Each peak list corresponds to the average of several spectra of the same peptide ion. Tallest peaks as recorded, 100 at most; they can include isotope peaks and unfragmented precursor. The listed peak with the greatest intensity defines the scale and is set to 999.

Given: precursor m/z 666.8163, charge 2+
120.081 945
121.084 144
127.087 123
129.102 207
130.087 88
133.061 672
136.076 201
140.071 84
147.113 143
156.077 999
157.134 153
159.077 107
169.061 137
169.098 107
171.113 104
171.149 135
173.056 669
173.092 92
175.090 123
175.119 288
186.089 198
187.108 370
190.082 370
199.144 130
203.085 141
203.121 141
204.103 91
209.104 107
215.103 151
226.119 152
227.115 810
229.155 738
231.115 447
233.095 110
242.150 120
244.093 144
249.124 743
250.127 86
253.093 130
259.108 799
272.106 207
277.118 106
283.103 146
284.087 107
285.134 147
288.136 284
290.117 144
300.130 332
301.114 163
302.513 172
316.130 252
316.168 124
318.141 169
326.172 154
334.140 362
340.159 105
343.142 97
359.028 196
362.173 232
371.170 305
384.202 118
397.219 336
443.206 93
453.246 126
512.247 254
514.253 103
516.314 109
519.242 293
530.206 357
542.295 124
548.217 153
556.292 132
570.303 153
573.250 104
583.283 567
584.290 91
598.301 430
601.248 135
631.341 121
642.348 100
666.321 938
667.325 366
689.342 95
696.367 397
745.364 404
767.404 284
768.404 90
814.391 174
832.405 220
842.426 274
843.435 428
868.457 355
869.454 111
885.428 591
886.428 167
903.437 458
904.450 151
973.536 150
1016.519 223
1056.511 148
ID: EFGMTAIAN[Deamidated]GIAH 99%
Mods: deamidation on N9
Formula: C58H89N15O19S
Species: Escherichia coli
Order not fixed by the main ion series: E1-F2, G10-I11
Fragment ions: 120.08 -> immonium F; 121.08 -> immonium F 13C; 156.08 -> y1; 209.10 -> y2-H2O; 227.12 -> y2; 242.15 -> GIA internal; 244.09 -> AN[Deamidated]G internal; 249.12 -> a2; 250.13 -> a2 13C; 259.11 -> b2-H2O; 272.11 -> GMT-H2O internal; 277.12 -> b2; 290.12 -> GMT internal; 316.13 -> b3-H2O; 334.14 -> b3; 384.20 -> y8^2; 397.22 -> y4; 512.25 -> y5; 548.22 -> b5-H2O; 583.28 -> y6; 584.29 -> y6 13C; 696.37 -> y7; 767.40 -> y8; 768.40 -> y8 13C; 868.46 -> y9; 869.45 -> y9 13C; 1056.51 -> y11

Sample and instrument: Source species: Escherichia coli. Fragmentation was done with HCD.